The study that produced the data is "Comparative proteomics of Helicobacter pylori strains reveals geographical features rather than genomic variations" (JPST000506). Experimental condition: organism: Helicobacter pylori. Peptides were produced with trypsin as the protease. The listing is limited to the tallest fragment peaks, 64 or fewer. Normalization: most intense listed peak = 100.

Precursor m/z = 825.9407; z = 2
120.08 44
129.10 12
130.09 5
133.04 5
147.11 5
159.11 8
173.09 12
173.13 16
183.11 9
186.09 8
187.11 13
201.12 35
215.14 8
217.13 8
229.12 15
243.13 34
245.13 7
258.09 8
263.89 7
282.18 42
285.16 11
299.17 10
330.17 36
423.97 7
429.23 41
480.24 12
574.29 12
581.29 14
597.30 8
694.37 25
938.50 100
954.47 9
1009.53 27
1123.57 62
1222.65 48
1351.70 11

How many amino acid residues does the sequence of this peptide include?
It contains 15 residues.

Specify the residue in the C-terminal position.
Lysine, symbol K.

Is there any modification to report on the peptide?
No modifications to list.

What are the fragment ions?
* 147.11 = y1 +K
* 480.24 = y4 +DAF
* 581.29 = y5 +T
* 694.37 = y6 +L
* 938.50 = y8 +PF
* 1009.53 = y9 +A
* 1123.57 = y10 +N
* 1222.65 = y11 +V
* 1351.70 = y12 +E
* 187.11 = b2 +VS
* 429.23 = b4 +LE
* 129.10 = y1-H2O
* 130.09 = y1-NH3
* 282.18 = b3-H2O
* 159.11 = a2
* 173.13 = int SL-CO
* 183.11 = int SL-H2O
* 186.09 = int NA
* 201.12 = int SL
* 215.14 = int LT
* 217.13 = int PF-CO
* 229.12 = int EV
* 243.13 = int LE
* 245.13 = int PF
* 285.16 = int VNA
* 330.17 = int SLE
* 574.29 = int PFLTD
* 120.08 = imm F

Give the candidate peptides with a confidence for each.
VSLEVNAPFLTDAFK
Match confidence: 0.99
Alternatives: none in contention